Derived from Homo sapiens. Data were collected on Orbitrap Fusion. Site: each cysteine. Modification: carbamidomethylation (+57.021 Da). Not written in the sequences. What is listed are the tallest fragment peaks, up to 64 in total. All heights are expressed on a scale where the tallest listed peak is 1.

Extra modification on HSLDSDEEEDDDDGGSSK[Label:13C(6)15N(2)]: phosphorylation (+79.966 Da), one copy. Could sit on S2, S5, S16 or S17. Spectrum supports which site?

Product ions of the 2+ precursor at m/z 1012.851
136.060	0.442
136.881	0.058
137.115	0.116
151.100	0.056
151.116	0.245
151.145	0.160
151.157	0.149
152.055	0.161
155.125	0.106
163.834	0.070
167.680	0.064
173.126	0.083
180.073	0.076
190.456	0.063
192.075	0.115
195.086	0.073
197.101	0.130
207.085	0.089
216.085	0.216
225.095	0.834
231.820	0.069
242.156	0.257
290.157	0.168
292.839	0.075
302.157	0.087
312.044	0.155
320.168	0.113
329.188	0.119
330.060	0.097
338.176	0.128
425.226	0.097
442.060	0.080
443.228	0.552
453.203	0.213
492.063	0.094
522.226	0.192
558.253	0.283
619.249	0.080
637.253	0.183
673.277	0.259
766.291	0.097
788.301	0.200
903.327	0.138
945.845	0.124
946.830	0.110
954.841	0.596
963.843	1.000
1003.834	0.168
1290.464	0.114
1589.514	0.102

It is S5, and not S2, that fits b2 at 225.095, b3 at 338.176 and b4 at 453.203. ion(s): y5 at 443.228, y6 at 558.253 and y7 at 673.277 | fits: S5 | does not fit: S16. Ion evidence (y5 at 443.228, y6 at 558.253 and y7 at 673.277) fits S5, not S17. Assigned site S5: HSLDS[Phospho]DEEEDDDDGGSSK[Label:13C(6)15N(2)].

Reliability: 0.99
Labelled peaks: 963.84 [precursor-H3PO4(2+)], 225.10 [b2], 443.23 [y5], 558.25 [y6], 673.28 [y7], 242.16 [y2], 453.20 [b4], 788.30 [y8], 522.23 [b5-H3PO4], 637.25 [b6-H3PO4], 1003.83 [precursor-H2O(2+)], 903.33 [y9], 197.10 [a2], 338.18 [b3], 329.19 [y3], 137.12 [y1-H2O], 1290.46 [y12], 320.17 [b3-H2O], 155.13 [y1], 1589.51 [y15-H3PO4], 766.29 [b7-H3PO4], 207.09 [b2-H2O]